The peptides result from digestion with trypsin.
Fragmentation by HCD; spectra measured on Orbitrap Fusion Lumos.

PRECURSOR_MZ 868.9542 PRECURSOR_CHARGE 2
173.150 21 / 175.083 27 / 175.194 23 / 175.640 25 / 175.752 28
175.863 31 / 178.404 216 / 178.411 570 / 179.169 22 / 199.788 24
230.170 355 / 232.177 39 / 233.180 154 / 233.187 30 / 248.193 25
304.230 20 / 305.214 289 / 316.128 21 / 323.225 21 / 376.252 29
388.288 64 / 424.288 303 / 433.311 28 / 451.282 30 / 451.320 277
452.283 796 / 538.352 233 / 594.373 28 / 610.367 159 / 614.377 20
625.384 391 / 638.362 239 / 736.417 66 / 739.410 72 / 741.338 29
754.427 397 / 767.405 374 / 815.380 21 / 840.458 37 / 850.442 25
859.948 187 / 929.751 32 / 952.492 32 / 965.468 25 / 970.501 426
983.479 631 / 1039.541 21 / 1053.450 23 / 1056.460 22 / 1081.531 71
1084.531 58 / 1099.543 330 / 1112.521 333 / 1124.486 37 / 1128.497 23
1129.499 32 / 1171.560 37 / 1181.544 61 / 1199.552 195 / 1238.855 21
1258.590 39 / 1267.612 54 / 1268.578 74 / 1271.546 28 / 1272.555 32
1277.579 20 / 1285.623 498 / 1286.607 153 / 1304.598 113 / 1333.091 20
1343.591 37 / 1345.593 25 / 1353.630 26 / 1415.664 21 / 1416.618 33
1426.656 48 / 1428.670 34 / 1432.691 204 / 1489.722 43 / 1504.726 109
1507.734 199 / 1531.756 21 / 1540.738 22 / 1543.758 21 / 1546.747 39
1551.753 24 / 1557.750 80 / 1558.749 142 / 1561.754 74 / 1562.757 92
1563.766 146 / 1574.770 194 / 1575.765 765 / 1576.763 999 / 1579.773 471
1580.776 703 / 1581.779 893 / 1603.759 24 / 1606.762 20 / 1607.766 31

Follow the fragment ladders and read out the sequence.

Taking the precursor at m/z 868.9542 with its charge of 2+, we get a neutral mass of 1735.894 Da.

The y ions, taken from the C-terminus, build up from water plus a proton (19.018):
y1 451.320: +432.302 = K(+304.21)
y2 538.352: +87.032 = S
y3 625.384: +87.032 = S
y4 754.427: +129.043 = E
y6 970.501: +216.074 = possibly D + T, or E + S (order not shown)
y7 1099.543: +129.042 = E
y8 1285.623: +186.080 = W
The gap from the last y ion to the whole peptide (MH+) is 451.28, which corresponds to F with the terminal +304.21

b ladder, starting at 1.007 for a proton, read from the N-terminus:
b1 452.283: +451.276 = F with the terminal +304.21
b2 638.362: +186.079 = W
b3 767.405: +129.043 = E
b5 983.479: +216.074 = possibly D + T, or E + S (order not shown)
b6 1112.521: +129.042 = E
b7 1199.552: +87.031 = S
From the end of the b ladder to the whole peptide (MH+, less water): 519.34 = possibly K(+304.21) + S (order not shown)

So far the sequence reads [TMTpro]-FWE[216.074 Da]ESSK[TMTpro], with masses in place of the unread parts.

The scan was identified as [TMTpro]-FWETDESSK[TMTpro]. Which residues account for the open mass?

TD weighs 216.075, for the gap of 216.074.
Calculated mass 1735.891 Da; observed 1735.894 Da.

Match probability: 99%
Assignments:
452.283 → b1
983.479 → b5
1285.623 → y8
970.501 → y6
754.427 → y4
625.384 → y3
767.405 → b3
1112.521 → b6
1099.543 → y7
424.288 → a1
305.214 → whole tag
451.320 → y1
638.362 → b2
538.352 → y2
1199.552 → b7
859.948 → p-H2O++
610.367 → a2
1268.578 → b8-H2O
739.410 → a3
1081.531 → y7-H2O
736.417 → y4-H2O
1181.544 → b7-H2O
1084.531 → a6
1267.612 → y8-H2O
1171.560 → a7
952.492 → y6-H2O
433.311 → y1-H2O
850.442 → b4-H2O
965.468 → b5-H2O
316.128 → int. WE